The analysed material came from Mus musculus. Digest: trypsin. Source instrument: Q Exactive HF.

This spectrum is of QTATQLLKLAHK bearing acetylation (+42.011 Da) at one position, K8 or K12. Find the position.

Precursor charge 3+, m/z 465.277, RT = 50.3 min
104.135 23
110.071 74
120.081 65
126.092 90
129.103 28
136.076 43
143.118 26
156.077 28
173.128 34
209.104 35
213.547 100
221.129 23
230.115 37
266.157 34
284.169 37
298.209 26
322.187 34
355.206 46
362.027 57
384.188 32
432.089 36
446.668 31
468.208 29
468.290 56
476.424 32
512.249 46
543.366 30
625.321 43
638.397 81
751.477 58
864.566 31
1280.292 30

y2 at 284.169, y3 at 355.206 and y4 at 468.290 can be explained by K8 but not by K12. The modification lies on K8, hence QTATQLLK[Acetyl]LAHK.

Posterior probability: 0.99
Peak annotations: 284.169: y2 | 355.206: y3 | 468.290: y4 | 638.397: y5 | 751.477: y6 | 864.566: y7 | 230.115: b2 | 129.103: y1-H2O | 384.188: b4-H2O | 512.249: b5-H2O | 625.321: b6-H2O | 322.187: int. LAH | 110.071: imm. H | 126.092: imm. K(ac)-NH3 | 143.118: imm. K(ac)